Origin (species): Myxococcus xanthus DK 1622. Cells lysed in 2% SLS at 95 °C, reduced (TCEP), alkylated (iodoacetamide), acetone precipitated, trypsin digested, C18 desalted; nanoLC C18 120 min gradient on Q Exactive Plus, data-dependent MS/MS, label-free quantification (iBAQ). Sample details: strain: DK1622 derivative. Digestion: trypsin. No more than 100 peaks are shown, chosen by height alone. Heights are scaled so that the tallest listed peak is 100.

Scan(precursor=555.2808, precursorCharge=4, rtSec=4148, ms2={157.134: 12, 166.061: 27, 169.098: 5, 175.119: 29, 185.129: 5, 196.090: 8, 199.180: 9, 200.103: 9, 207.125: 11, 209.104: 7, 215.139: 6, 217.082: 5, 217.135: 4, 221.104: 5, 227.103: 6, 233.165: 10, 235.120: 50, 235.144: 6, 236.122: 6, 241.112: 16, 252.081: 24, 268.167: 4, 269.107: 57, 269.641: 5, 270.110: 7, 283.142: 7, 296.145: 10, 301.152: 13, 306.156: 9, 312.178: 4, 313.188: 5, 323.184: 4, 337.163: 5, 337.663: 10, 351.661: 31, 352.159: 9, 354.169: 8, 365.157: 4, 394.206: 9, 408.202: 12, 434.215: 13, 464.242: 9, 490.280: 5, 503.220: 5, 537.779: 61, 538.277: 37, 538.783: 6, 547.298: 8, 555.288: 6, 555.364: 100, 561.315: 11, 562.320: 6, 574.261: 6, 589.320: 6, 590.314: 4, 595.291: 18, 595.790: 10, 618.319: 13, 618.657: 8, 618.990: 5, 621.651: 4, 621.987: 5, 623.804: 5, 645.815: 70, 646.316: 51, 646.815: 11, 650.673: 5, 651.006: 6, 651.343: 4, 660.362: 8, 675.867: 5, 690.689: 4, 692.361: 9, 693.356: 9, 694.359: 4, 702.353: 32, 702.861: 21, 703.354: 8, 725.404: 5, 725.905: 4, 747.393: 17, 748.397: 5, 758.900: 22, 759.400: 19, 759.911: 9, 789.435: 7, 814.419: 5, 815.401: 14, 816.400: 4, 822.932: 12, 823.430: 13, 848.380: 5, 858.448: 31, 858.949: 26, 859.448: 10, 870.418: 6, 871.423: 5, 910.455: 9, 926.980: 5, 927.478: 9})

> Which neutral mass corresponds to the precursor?
The neutral mass is 2217.094 Da, from (m/z − 1.00728) × 4.

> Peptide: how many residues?
It has 18 residues.

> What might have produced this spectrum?
1) MHPHAQLITDFYSAFQRR - confident, 99%

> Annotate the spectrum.
175.119 y1
200.103 internal AQ
207.125 internal HP-CO
209.104 internal HA
215.139 internal IT
217.082 internal TD
235.120 internal HP
236.122 internal HP isotope
241.112 a2
269.107 b2
270.110 b2 isotope
306.156 internal PHA
313.188 internal AQL
337.163 internal HAQ
351.661 b6++
352.159 b6++ isotope
408.202 b7++
434.215 internal PHAQ
464.242 y7++
503.220 b4
537.779 y8++
538.277 y8++ isotope
538.783 y8++ 2nd isotope
547.298 internal PHAQL
574.261 b5
589.320 y4-NH3
595.291 y9++
595.790 y9++ isotope
618.319 y15+++
618.657 y15+++ isotope
618.990 y15+++ 2nd isotope
645.815 y10++
646.316 y10++ isotope
646.815 y10++ 2nd isotope
650.673 y16+++
651.006 y16+++ isotope
651.343 y16+++ 2nd isotope
660.362 y5-NH3
693.356 y11-H2O++
702.353 y11++
702.861 y11++ isotope
747.393 y6-NH3
748.397 y6-NH3 isotope
758.900 y12++
759.400 y12++ isotope
814.419 y13-NH3++
815.401 b7
816.400 b7 isotope
822.932 y13++
823.430 y13++ isotope
858.448 y14++
858.949 y14++ isotope
859.448 y14++ 2nd isotope
926.980 y15++
927.478 y7
Likely co-fragmented peptide: MDRPIEQVMAFAPR, charge 3, m/z 554.28; its peaks: y4 490.280, y5 561.315, y6 692.361, b7 870.418